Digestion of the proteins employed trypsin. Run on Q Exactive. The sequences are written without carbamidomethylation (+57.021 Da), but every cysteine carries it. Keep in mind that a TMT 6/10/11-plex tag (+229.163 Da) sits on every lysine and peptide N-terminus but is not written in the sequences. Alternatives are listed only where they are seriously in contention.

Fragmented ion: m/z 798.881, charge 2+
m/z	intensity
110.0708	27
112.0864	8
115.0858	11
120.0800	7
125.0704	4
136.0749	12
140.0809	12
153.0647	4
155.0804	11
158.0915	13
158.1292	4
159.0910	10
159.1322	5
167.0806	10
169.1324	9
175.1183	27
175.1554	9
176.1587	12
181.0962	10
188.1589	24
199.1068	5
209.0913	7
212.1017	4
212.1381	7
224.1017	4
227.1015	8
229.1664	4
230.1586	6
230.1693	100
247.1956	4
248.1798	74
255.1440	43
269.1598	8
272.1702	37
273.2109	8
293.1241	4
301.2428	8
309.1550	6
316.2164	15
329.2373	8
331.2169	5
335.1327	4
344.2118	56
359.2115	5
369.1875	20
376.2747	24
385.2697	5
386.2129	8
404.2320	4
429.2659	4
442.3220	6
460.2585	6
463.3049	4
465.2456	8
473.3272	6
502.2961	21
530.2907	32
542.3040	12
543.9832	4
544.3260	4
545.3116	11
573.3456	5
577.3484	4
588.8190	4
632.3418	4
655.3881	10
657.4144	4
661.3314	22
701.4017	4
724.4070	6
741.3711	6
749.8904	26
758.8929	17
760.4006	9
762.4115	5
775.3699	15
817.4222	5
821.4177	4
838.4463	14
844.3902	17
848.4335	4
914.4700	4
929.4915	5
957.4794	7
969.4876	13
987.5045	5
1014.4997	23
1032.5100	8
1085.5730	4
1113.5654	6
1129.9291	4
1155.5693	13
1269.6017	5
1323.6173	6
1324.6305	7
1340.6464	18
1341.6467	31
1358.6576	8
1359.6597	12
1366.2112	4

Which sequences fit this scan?
* NWMNS(+79.97)LGVNPR | almost certain, 99%

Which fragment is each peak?
- tag ion, 230.17
- b1, 344.21
- y2-NH3, 255.14
- y2, 272.17
- b2, 530.29
- y1, 175.12
- p-H3PO4(2+), 749.89
- b7-H3PO4, 1014.50
- b3, 661.33
- a2, 502.30
- y3-NH3, 369.19
- b5-H3PO4, 844.39
- a1, 316.22
- b4, 775.37
- y8-H3PO4, 838.45
- y9-H3PO4, 969.49
- y10-H3PO4, 1155.57
- y1-NH3, 158.09
- y5, 542.30
- imm W, 159.09
- y6, 655.39
- imm R-NH3, 112.09
- y3, 386.21
- b6-H3PO4, 957.48
- b8-H3PO4, 1113.57
- y7-H3PO4, 724.41